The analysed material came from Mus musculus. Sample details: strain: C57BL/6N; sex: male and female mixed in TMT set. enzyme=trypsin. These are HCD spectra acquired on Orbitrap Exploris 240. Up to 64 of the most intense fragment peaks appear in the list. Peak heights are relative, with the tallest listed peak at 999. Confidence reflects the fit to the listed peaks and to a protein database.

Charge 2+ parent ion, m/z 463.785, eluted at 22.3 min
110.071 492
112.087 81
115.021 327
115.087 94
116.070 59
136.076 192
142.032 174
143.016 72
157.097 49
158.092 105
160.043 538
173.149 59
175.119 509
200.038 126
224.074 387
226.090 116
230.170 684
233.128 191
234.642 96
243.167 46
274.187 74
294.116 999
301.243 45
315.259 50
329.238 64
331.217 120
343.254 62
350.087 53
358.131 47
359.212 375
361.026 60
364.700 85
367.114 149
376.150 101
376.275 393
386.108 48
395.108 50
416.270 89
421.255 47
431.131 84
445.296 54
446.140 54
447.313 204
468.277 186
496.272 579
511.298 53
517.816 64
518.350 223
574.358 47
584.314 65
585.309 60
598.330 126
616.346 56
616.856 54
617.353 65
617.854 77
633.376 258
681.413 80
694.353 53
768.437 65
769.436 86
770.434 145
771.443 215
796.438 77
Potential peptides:
#1 [TMT6plex]-VSPPAAR, good, 90%
Molecular formula: C38[13C]4H72N11[15N]O11
Theoretical neutral mass: 925.5548 Da
Matched intensity: 18%
Bond coverage: 4 of 6
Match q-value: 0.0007
Protein: Translocator protein (Tspo, P50637)
Species: Mus musculus
Observed mass: 925.555 Da
Stretches of unproven order: P3-A5
Matched peaks:
- Imm-R-NH3, 112.087
- y1-NH3, 158.092
- y1, 175.119
- whole tag, 230.170
- a1, 301.243
- b1, 329.238
- b2, 416.270
- y5, 511.298
- y6, 598.330
- b5, 681.413